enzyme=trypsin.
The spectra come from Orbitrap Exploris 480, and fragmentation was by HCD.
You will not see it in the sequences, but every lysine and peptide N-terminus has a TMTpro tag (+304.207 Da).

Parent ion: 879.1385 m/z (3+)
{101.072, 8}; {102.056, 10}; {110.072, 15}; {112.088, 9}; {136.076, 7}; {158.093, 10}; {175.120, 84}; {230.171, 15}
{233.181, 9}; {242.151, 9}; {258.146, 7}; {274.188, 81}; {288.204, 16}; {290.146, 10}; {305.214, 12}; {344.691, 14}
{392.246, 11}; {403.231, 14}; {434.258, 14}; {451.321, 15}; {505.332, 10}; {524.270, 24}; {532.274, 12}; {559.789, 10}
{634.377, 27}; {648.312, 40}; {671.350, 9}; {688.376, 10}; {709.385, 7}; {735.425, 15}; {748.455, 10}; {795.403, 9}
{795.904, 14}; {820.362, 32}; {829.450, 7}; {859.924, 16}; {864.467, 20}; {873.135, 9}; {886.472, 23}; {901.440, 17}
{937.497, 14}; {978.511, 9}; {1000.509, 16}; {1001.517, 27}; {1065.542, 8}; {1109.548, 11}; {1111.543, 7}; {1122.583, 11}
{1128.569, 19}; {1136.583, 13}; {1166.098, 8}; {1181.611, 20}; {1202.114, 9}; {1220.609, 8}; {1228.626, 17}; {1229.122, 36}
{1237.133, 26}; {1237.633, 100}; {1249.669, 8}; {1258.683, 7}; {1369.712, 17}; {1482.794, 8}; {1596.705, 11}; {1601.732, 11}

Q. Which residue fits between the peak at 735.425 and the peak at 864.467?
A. The match is glutamate (E): gap 129.042, residue mass 129.043.

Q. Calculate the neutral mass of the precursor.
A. The m/z less the proton mass (1.00728), all multiplied by 3, is 2634.394 Da.

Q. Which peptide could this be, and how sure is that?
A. SLETENSALQLQVTEREEVR
Confidence in the match: 99%
Alternatives: none close

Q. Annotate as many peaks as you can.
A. 175.12 y1+; 274.19 y2+; 403.23 y3+; 532.27 y4+; 688.38 y5+; 344.69 y5++; 1258.68 y10+; 829.45 y14++; 886.47 y15++; 1001.52 y17++; 1122.58 y19++; 392.25 b1+; 505.33 b2+; 634.38 b3+; 735.43 b4+; 864.47 b5+; 978.51 b6+; 1065.54 b7+; 1136.58 b8+; 1249.67 b9+; 1181.61 b18++; 158.09 y1-NH3+; 671.35 y5-NH3+; 901.44 y7-NH3+; 1000.51 y8-NH3+; 1128.57 y9-NH3+; 1369.71 y11-NH3+; 1482.79 y12-NH3+; 873.14 parent-H2O+++; 242.15 internal LQ; 101.07 immonium Q; 102.06 immonium E; 112.09 immonium R-NH3; 305.21 intact tag